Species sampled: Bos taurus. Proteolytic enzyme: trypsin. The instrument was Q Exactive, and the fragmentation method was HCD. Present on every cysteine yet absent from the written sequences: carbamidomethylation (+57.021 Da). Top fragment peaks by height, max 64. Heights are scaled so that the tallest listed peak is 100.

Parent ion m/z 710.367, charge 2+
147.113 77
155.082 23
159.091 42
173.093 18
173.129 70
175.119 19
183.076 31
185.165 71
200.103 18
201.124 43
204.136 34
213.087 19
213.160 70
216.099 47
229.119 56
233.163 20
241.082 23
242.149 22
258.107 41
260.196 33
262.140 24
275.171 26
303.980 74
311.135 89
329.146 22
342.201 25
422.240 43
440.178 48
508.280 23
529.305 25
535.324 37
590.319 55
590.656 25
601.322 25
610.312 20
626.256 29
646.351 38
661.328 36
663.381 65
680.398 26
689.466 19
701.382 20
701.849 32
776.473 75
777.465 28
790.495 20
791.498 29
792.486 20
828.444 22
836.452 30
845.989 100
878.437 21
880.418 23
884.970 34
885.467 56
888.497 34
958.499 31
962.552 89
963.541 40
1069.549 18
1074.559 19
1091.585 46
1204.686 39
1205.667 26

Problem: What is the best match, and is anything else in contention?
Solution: EAQEWLQQFIK (high)

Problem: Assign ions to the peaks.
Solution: y(1) = 147.113; Imm-W = 159.091; a(2) = 173.093; b(2)-H2O = 183.076; y(2) = 260.196; b(3)-H2O = 311.135; b(3) = 329.146; b(4)-H2O = 440.178; y(4) = 535.324; y(9)-H2O++ = 601.322; b(5)-H2O = 626.256; y(5)-NH3 = 646.351; y(5) = 663.381; parent-NH3++ = 701.849; y(6) = 776.473; y(7) = 962.552; y(8)-NH3 = 1074.559; y(8) = 1091.585

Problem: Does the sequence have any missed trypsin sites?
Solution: Zero.

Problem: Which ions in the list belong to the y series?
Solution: y1, y2, y4, y5, y6, y7 and y8.

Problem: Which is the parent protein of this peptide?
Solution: Ethylmalonyl-CoA decarboxylase (ECHDC1, Q2HJD5), residues 243 to 253.